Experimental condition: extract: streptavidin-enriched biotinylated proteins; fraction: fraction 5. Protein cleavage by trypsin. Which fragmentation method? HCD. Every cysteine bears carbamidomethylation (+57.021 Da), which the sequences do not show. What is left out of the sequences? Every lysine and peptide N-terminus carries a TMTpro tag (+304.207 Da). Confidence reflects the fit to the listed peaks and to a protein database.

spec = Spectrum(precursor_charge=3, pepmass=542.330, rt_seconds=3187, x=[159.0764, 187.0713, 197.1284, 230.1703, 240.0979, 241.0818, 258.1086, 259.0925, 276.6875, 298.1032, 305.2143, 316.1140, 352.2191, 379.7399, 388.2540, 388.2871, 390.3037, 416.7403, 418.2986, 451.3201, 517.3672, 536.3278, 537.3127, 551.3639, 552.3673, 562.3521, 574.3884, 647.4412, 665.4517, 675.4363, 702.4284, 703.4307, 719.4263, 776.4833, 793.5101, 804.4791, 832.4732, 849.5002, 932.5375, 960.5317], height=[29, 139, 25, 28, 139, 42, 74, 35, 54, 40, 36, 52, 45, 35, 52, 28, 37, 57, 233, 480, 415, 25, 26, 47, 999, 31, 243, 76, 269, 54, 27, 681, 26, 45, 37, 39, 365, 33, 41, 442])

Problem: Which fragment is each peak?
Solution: y1 +K at 451.3201 | y2 +T at 552.3673 | y2++ at 276.6875 | y3 +L at 665.4517 | y4 +Q at 793.5101 | b1 +L at 418.2986 | b2 +V at 517.3672 | b3 +G at 574.3884 | b4 +E at 703.4307 | b5 +E at 832.4732 | b6 +Q at 960.5317 | y3-H2O at 647.4412 | y4-NH3 at 776.4833 | y4-H2O++ at 388.2540 | a1 at 390.3037 | a4 at 675.4363 | a5 at 804.4791 | a6 at 932.5375 | parent-H2O+++ at 536.3278 | int. GE-CO at 159.0764 | int. GE at 187.0713 | int. EQ-H2O at 240.0979 | int. EE-H2O at 241.0818 | int. EQ at 258.1086 | int. EE at 259.0925 | int. GEE-H2O at 298.1032 | int. GEE at 316.1140 | whole tag at 305.2143

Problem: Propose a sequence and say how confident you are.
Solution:
- LVGEEQLTK (0.99)

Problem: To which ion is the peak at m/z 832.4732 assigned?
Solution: m/z 832.4732 corresponds to b5, i.e. the first 5 residues (LVGEE), charge 1+.

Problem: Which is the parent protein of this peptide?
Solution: Ataxin-10 (Atxn10, P28658), residues 254 to 262.

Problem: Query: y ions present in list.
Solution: y1, y2, y3 and y4.